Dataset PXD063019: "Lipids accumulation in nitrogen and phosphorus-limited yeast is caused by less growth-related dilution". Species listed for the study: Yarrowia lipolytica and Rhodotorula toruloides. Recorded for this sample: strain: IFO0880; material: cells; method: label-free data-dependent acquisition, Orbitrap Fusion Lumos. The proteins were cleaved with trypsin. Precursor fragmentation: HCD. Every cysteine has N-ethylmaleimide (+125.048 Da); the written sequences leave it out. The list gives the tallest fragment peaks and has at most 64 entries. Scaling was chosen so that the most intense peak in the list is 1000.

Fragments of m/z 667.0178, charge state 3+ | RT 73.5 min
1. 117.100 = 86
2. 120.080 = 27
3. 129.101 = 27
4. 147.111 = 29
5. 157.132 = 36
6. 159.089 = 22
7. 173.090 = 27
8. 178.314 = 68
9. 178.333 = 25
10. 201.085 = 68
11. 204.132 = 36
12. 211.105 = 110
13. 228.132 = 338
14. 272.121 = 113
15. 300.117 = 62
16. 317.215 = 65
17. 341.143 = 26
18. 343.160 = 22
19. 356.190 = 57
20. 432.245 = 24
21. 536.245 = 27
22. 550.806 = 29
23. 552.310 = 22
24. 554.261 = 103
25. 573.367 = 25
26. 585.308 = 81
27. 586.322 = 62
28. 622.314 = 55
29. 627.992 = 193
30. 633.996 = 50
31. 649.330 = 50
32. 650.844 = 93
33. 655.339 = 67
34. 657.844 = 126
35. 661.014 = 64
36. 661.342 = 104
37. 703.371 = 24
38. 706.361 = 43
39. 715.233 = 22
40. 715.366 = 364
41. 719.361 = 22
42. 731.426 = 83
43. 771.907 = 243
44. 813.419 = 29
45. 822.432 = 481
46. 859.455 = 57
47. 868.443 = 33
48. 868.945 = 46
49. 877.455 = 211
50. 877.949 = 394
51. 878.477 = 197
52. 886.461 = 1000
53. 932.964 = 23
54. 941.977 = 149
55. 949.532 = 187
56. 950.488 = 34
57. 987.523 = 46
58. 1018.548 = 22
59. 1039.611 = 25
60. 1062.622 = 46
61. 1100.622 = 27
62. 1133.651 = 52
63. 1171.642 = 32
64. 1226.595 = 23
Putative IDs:
* VQQTIEEALQGVRDDLGK 0.99
Calculated mass: 1998.0382 Da
Precursor mass error: -3.3 ppm
Share of listed intensity explained: 68%
Cleavages seen: 15 of 17
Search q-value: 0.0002
Precursor neutral mass: 1998.032 Da
Residues the ladder does not order: G11-V12, R13-D14
Assignments: y1-H2O (129.101) | y1 (147.111) | internal EA-CO (173.090) | internal EA (201.085) | y2 (204.132) | b2-NH3 (211.105) | b2 (228.132) | y3 (317.215) | b3 (356.190) | y4 (432.245) | y10++ (550.806) | b5-H2O (552.310) | y11++ (586.322) | y17+++ (633.996) | y12++ (650.844) | prec-H2O+++ (661.014) | prec-NH3+++ (661.342) | y6 (703.371) | y13-H2O++ (706.361) | y13++ (715.366) | y14++ (771.907) | y15-H2O++ (813.419) | y15++ (822.432) | y8 (859.455) | y16-H2O++ (877.455) | y16-NH3++ (877.949) | y16++ (886.461) | y17-NH3++ (941.977) | y17++ (950.488) | y9 (987.523) | y11 (1171.642)